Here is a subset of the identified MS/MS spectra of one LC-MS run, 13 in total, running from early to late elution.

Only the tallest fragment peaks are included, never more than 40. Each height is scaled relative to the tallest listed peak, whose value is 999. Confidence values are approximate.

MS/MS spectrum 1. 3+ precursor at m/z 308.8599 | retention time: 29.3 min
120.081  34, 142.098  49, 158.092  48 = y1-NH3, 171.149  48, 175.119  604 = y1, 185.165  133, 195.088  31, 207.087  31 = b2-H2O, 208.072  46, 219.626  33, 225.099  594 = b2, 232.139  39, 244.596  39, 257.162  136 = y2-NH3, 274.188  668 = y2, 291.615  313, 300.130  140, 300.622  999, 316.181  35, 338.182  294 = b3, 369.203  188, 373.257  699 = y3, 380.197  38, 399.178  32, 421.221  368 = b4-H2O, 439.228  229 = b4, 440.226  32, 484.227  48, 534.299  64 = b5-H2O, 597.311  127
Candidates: {"SHLTIVVR": "secure, 99%"}

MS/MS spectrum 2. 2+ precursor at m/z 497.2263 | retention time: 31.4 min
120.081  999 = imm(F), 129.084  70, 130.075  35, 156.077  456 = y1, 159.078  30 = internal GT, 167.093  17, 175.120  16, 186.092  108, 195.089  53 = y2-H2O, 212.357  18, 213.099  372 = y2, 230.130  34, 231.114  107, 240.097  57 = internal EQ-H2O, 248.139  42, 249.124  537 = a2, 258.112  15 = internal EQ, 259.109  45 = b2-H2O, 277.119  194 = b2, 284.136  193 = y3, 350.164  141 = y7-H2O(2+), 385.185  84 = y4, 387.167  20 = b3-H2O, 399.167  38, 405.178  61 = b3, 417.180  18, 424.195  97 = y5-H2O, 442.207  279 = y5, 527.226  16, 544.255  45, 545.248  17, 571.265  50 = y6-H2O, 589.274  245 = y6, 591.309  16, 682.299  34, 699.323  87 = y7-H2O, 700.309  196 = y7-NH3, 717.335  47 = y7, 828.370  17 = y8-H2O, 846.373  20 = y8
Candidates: {"FEQFGTAGH": "secure, 99%"}

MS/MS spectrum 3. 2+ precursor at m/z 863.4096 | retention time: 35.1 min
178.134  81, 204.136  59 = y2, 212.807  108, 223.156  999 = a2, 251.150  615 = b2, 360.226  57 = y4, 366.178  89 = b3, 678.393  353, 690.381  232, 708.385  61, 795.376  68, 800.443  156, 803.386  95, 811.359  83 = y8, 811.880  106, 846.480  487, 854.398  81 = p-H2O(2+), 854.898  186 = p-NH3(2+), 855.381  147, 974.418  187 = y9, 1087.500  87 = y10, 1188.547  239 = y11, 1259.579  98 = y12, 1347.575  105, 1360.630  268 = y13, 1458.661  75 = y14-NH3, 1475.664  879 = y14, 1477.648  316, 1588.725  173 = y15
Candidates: {"HIDTATIYGNEEGVGK plus a sodium ion in place of a proton (+21.982 Da), site not determined": "probable, 90%"}

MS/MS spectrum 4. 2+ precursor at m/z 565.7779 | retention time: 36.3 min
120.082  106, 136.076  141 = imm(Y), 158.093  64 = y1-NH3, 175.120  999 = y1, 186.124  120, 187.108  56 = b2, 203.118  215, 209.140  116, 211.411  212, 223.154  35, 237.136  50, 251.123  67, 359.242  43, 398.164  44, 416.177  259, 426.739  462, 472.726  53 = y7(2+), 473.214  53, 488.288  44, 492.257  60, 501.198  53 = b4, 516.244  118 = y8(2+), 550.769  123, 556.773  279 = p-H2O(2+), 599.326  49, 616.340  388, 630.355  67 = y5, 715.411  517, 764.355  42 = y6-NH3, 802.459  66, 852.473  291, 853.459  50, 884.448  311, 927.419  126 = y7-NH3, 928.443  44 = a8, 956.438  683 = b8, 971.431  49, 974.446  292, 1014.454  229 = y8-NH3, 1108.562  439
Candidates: {"VSYEIVQDR + a sodium ion in place of a proton (+21.982 Da) (site open)": "probable, 90%"}

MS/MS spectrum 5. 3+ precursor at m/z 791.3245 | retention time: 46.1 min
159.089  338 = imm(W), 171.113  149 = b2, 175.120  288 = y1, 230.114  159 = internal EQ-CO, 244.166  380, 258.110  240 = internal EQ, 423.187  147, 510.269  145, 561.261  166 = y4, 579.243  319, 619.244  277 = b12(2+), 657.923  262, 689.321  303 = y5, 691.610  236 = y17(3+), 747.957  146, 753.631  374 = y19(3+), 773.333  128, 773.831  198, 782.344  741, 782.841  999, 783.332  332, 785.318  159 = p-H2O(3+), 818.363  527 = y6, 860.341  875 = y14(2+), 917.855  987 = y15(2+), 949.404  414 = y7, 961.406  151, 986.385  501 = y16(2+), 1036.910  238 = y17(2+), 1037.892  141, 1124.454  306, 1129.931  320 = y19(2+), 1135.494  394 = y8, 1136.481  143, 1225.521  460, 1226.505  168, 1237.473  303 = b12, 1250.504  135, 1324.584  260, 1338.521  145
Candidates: {"IGETHDGASTMDWMEQEQER and a sodium ion in place of a proton (+21.982 Da), position not fixed by the fragments": "probable, 90%"}

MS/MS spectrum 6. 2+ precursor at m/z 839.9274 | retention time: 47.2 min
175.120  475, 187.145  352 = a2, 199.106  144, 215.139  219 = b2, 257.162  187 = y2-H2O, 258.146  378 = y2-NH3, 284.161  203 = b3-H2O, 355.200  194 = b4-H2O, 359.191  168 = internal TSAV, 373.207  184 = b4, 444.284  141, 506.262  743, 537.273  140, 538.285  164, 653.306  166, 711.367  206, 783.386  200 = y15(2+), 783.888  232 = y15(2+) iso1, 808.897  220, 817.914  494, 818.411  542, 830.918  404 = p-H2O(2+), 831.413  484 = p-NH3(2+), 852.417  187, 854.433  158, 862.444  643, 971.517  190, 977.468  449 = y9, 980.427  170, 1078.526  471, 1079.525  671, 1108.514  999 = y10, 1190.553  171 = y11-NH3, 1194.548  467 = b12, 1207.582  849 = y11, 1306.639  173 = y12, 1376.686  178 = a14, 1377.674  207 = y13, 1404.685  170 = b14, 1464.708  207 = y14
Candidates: {"ITSAVVMDGPSNPLQK with a sodium ion in place of a proton (+21.982 Da); the site is not settled": "probable, 90%"}

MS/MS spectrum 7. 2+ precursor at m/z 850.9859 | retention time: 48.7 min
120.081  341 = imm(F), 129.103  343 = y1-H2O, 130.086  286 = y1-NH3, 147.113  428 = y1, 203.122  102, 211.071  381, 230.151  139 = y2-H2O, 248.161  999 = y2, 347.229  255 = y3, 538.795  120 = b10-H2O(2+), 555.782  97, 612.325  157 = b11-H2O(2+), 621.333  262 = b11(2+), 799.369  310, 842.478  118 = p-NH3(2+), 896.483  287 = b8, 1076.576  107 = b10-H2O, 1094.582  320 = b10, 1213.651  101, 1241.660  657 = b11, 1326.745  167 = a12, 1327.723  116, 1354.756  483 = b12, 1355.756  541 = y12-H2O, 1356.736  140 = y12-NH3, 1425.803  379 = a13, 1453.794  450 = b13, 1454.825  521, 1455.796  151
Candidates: {"LLTGERPEPTFLVTK": "probable, 90%"}

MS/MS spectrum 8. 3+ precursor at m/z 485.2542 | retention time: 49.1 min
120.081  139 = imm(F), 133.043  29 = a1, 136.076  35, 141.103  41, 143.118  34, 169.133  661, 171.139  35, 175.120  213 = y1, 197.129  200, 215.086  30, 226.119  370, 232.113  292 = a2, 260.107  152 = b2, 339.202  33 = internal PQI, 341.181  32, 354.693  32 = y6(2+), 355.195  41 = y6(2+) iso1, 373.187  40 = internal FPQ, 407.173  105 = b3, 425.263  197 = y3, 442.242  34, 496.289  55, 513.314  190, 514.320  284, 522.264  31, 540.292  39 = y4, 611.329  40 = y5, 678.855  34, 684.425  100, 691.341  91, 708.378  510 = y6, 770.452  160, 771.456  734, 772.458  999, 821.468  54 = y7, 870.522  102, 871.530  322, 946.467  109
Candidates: {"C(cam)VFPQIPADHLR isolated at M+1": "secure, 99%"}

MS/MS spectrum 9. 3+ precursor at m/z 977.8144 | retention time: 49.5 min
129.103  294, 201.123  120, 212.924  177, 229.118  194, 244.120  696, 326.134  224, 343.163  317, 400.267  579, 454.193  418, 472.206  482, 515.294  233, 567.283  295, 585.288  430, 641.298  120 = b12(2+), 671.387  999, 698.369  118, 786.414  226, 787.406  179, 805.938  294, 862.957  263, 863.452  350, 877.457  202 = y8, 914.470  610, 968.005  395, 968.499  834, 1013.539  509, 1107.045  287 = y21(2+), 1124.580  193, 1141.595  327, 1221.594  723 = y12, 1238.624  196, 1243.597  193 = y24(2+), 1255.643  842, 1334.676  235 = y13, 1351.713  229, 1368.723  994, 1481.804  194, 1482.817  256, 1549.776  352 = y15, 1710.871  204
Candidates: {"SDIKDSAPVC(cam)AHVSQIGATDLC(cam)TSLGAR isolated at M+2": "probable, 90%"}

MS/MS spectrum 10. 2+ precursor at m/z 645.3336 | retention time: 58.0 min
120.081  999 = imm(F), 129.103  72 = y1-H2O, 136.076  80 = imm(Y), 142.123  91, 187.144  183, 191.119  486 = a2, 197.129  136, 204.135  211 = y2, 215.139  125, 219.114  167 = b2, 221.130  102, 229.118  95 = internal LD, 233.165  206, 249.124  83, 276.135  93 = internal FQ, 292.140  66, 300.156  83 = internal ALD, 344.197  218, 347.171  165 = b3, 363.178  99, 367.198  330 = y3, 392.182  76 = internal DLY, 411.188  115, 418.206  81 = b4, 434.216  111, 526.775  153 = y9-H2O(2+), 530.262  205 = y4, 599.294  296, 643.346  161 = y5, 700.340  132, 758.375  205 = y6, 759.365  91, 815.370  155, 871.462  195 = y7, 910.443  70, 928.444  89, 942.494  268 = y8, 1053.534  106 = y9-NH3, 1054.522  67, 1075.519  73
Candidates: {"AFQALDLYYGK isolated at M+1": "secure, 99%"}

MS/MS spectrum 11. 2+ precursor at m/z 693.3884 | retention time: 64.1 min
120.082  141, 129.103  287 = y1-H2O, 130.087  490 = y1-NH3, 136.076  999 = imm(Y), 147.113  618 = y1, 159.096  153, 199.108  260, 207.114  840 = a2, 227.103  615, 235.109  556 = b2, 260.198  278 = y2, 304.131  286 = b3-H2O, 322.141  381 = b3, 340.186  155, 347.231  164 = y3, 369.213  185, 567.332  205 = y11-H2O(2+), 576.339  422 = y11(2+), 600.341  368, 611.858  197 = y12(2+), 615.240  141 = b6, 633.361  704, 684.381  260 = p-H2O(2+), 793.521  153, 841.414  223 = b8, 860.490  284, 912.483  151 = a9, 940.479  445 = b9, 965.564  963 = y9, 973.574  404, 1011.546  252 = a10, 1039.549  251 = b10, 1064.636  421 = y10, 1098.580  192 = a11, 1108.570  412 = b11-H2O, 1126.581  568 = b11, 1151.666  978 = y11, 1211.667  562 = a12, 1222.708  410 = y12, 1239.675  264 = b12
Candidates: {"YASVGDIIVVSIK + a sodium ion in place of a proton (+21.982 Da) (site open)": "probable, 90%"}

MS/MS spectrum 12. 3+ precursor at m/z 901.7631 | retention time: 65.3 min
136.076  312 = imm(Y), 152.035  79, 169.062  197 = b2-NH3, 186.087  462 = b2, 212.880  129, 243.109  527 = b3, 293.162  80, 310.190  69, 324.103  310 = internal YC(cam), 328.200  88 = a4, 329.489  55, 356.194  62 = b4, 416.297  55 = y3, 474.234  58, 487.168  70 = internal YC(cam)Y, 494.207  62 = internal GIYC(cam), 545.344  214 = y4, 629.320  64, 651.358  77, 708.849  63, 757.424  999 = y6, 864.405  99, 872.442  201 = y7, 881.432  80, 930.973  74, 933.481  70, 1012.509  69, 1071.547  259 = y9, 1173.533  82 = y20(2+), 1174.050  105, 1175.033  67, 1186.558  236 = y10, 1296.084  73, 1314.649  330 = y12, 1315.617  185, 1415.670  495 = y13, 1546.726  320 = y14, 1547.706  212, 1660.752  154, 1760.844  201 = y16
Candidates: {"GQGIYC(cam)YVTLMTGADAQDPDELRK isolated at M+2": "secure, 99%"}

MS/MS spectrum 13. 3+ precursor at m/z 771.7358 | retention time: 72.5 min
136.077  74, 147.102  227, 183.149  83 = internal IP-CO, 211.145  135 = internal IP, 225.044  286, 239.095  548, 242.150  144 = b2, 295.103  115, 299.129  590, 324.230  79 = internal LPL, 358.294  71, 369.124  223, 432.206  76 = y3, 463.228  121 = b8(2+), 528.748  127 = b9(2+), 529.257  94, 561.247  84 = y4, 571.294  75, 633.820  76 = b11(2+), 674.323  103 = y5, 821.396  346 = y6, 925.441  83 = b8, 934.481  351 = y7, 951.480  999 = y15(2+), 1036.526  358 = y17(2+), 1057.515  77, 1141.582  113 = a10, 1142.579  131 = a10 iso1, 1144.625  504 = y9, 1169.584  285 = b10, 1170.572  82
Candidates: {"IQGIPQEHMLPLLFIEC(cam)PR with a sodium ion in place of a proton (+21.982 Da) (unlocalised)": "probable, 90%"}

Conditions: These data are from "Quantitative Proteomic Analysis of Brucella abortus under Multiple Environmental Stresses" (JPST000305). Taxon: Brucella abortus. Cells were washed, sonicated in lysis buffer, then proteins were reduced, alkylated and trypsin-digested in solution. Nano-LC C18, 195 min gradient, Q Exactive HF, data-dependent top-15 HCD, label-free quantification with Proteome Discoverer/SEQUEST. Enzyme used for proteolysis: trypsin.